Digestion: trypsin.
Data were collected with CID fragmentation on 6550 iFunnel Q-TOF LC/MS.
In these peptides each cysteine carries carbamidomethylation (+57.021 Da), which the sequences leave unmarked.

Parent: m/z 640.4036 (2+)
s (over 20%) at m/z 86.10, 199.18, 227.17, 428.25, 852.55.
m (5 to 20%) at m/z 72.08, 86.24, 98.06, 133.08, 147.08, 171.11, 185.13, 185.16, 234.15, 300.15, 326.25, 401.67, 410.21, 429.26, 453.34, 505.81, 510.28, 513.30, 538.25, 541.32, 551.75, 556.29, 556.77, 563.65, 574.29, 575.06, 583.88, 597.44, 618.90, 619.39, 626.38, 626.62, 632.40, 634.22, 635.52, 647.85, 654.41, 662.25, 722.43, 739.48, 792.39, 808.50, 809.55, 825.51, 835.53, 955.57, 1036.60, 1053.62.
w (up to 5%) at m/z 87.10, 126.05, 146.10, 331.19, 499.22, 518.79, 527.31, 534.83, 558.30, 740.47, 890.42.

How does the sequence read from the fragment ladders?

The precursor ion (m/z 640.4036, charge 2+) has a neutral mass of 1278.793 Da.

y ladder from the C-terminus, baseline water + proton = 19.018:
y2 234.15: +215.13 = possibly K + S (order not shown)
y3 331.19: +97.04 = P
y4 428.25: +97.06 = P
y5 541.32: +113.07 = L/I
y6 654.41: +113.09 = L/I
y7 825.51: +171.10 = K(+43.01)
y9 1053.62: +228.11 = possibly D + L/I, or E + V, or M + P (order not shown)
The whole peptide (MH+) lies 226.18 above the last y ion, matching a mass that would fit L/I + L/I

The b ions, taken from the N-terminus, build up from a proton (1.007):
b2 227.17: +226.16 = a mass that would fit L/I + L/I
b ion 626.38: +399.21 = a stretch of undetermined residues
b ion 739.48: +113.10 = L/I
b ion 852.55: +113.07 = L/I

That gives <226.16><228.11>K[Carbamyl]LLPP<215.13>; these steps do not settle the rest. L is written for L/I.

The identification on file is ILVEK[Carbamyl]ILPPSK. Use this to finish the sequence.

226.16 Da is IL, whose residues add up to 226.168.
228.11 Da is VE, whose residues add up to 228.111.
215.13 Da is SK, whose residues add up to 215.127.
The whole peptide comes to 1278.791 Da, against 1278.793 measured.

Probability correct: 0.90
Assigned peaks: 72.08 [V immonium] | 86.10 [L/I immonium] | 199.18 [a2] | 227.17 [b2] | 234.15 [y2] | 331.19 [y3] | 428.25 [y4] | 513.30 [internal LVEK[Carbamyl]] | 518.79 [y9-NH3^2+] | 527.31 [y9^2+] | 541.32 [y5] | 626.38 [b5] | 654.41 [y6] | 722.43 [b6-NH3] | 739.48 [b6] | 808.50 [y7-NH3] | 825.51 [y7] | 835.53 [b7-NH3] | 852.55 [b7] | 1036.60 [y9-NH3] | 1053.62 [y9]